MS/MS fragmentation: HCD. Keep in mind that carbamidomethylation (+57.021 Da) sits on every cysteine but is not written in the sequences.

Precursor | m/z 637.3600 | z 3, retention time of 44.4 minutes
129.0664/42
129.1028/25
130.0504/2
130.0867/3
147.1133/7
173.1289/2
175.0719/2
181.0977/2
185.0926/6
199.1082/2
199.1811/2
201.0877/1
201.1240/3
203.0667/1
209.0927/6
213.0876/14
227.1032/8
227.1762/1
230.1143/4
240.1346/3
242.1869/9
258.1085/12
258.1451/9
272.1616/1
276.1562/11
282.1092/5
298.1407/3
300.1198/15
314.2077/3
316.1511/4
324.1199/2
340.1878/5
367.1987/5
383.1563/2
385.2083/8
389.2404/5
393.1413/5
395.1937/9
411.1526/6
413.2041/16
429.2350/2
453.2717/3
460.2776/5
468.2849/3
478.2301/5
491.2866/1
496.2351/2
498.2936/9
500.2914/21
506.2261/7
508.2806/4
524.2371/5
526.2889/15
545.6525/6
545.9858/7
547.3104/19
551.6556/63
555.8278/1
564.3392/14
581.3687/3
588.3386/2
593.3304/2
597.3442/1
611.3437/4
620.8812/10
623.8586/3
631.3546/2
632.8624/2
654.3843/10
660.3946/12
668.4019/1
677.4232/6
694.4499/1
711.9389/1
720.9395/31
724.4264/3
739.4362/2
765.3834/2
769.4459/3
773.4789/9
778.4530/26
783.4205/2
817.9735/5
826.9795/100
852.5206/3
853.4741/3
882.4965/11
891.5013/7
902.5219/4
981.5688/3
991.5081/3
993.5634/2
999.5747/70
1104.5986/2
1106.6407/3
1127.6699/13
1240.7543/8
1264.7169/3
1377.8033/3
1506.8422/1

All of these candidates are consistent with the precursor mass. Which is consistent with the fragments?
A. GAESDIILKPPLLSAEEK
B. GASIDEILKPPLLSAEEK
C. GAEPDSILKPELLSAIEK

Answer C: GAEPDSILKPELLSAIEK.

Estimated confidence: highly likely
Matched peaks:
  147.1133 y1
  276.1562 y2
  389.2404 y3
  460.2776 y4
  547.3104 y5
  660.3946 y6
  773.4789 y7
  902.5219 y8
  999.5747 y9
  500.2914 y9^2+
  1127.6699 y10
  564.3392 y10^2+
  1240.7543 y11
  620.8812 y11^2+
  677.4232 y12^2+
  720.9395 y13^2+
  778.4530 y14^2+
  826.9795 y15^2+
  551.6556 y15^3+
  891.5013 y16^2+
  129.0664 b2
  258.1085 b3
  129.1028 y1-H2O
  130.0867 y1-NH3
  258.1451 y2-H2O
  981.5688 y9-H2O
  491.2866 y9-H2O^2+
  555.8278 y10-NH3^2+
  711.9389 y13-H2O^2+
  769.4459 y14-H2O^2+
  817.9735 y15-H2O^2+
  882.4965 y16-H2O^2+
  765.3834 b8-H2O
  991.5081 b10-NH3
  230.1143 a3
  631.3546 parent-H2O^3+
  173.1289 int. SI-CO
  175.0719 int. DS-CO
  185.0926 int. PD-CO
  199.1082 int. EP-CO
  199.1811 int. IL-CO
  201.0877 int. AE
  201.1240 int. SI
  203.0667 int. DS
  209.0927 int. EP-H2O
  213.0876 int. PD
  227.1032 int. EP
  227.1762 int. IL
  242.1869 int. LK
  272.1616 int. LSA
  282.1092 int. PDS-H2O
  298.1407 int. AEP
  300.1198 int. PDS
  314.2077 int. SIL
  316.1511 int. DSI
  340.1878 int. PEL
  413.2041 int. PDSI
  429.2350 int. DSIL
  453.2717 int. PELL
  468.2849 int. LKPE
  526.2889 int. PDSIL
  611.3437 int. PELLSA
  654.3843 int. PDSILK